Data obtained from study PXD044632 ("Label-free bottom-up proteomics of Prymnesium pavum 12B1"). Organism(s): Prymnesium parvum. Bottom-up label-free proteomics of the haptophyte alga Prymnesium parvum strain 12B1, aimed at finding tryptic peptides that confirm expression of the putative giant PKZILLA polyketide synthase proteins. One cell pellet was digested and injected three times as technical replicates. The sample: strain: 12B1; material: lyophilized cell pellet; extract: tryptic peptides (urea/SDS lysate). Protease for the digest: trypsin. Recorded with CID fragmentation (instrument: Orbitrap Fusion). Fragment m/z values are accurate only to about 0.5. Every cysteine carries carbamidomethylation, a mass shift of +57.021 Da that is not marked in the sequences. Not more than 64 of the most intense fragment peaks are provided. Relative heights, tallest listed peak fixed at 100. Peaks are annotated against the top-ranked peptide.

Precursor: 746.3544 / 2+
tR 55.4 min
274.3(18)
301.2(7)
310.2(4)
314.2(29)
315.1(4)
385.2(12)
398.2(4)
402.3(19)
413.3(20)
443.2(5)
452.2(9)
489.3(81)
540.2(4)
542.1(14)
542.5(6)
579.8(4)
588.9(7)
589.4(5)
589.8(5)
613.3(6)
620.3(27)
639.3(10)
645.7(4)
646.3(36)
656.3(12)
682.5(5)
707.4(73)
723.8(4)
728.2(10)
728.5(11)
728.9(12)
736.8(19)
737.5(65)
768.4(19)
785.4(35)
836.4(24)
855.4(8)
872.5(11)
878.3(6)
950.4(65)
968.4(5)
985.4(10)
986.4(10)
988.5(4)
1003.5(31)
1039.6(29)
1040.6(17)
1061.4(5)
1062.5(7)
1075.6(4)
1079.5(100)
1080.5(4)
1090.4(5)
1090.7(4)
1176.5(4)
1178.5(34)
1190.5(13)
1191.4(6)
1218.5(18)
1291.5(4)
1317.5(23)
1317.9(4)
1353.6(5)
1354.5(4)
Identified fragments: y2 +VR 274.3; y3 +Q 402.3; y4 +S 489.3; y5 +M 620.3; y6 +S 707.4; y7 +E 836.4; y8 +N 950.4; y9 +E 1079.5; y9 2+ 540.2; y10 +V 1178.5; y11 +L 1291.5; y11 2+ 646.3; b3 +AEL 314.2; b4 +V 413.3; b6 +EN 656.3; b7 +E 785.4; b8 +S 872.5; b9 +M 1003.5; b10 +S 1090.4; b11 +Q 1218.5; b12 +V 1317.5; b6-NH3 639.3; b7-NH3 768.4; b8-NH3 855.4; b9-H2O 985.4; b9-NH3 986.4; a11 1190.5; a4 or y3-NH3 385.2; precursor-H2O 2+ 737.5; y9 iso1 1080.5
Peptide matches:
#1 AELVENESMSQVR | 99%
Formula: C60H102N18O24S
From protein: Uncharacterized protein (AB1Y20_016686, A0AB34IAK7)
Taxon: Prymnesium parvum
Measured neutral mass: 1490.694 Da
Order taken from the database: A1-E2